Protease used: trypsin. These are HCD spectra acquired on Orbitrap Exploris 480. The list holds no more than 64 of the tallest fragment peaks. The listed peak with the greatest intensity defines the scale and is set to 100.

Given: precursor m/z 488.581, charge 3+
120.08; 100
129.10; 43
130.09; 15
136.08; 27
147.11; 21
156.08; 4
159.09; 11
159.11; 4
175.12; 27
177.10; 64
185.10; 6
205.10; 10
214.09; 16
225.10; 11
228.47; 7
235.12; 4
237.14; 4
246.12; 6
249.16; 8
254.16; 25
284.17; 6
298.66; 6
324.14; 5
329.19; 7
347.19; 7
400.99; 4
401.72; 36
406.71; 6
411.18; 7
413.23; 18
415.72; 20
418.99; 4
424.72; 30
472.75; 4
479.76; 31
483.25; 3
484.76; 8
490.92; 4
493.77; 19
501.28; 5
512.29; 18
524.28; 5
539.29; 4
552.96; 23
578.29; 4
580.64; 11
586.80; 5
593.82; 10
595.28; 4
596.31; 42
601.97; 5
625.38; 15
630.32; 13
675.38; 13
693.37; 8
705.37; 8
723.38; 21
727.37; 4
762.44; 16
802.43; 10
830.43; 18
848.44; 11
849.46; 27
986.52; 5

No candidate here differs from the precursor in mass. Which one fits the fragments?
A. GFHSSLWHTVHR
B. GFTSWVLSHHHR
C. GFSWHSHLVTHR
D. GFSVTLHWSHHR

C, that is, GFSWHSHLVTHR.

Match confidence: 0.99
Ion assignments:
m/z 120.08: imm. F
m/z 159.09: imm. W
m/z 175.12: y1
m/z 177.10: a2
m/z 205.10: b2
m/z 411.18: b7-H2O^2
m/z 413.23: y3
m/z 484.76: y8-H2O^2
m/z 493.77: y8^2
m/z 512.29: y4
m/z 578.29: y9-NH3^2
m/z 586.80: y9^2
m/z 625.38: y5
m/z 630.32: y10^2
m/z 762.44: y6
m/z 849.46: y7
m/z 986.52: y8